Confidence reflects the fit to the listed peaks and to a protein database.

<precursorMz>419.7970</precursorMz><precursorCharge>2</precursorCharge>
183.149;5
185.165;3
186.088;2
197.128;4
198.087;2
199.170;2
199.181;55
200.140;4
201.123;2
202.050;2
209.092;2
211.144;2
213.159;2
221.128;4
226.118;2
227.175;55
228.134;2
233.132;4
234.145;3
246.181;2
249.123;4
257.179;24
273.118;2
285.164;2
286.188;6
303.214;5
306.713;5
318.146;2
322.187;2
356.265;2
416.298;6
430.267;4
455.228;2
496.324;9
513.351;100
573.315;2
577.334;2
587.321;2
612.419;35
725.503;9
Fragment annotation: 303.214: y2 +KR, 416.298: y3 +I, 513.351: y4 +P, 257.179: y4(2+), 612.419: y5 +V, 306.713: y5(2+), 725.503: y6 +L, 227.175: b2 +LL, 286.188: y2-17, 496.324: y4-17, 199.181: a2, 183.149: int. PI-28, 185.165: int. LV-28, 197.128: int. VP, 211.144: int. PI, 213.159: int. LV
Match: LLVPIKR
Confidence: 0.99
Next best: none in contention
Molecular formula: C40H75N11O8
Monoisotopic mass: 837.5800 Da
Explained intensity: 85%
Backbone bonds with an ion: 5 of 6
From protein: Large ribosomal subunit protein uL2 (rplB, Q8KAH5)
Position in protein: 33-39
Protein's organism: Chlorobaculum tepidum
Neutral mass: 837.579 Da
Order not fixed by the main ion series: K6-R7

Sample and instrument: The sample was sourced from Chlorobaculum tepidum TLS. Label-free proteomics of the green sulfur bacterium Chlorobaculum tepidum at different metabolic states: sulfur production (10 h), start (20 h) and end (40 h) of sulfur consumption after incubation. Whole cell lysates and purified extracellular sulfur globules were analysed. Conditions of this sample: material: whole cell lysate; time: 40 hours post incubation. Protease for the digest: trypsin. Fragmentation technique: HCD.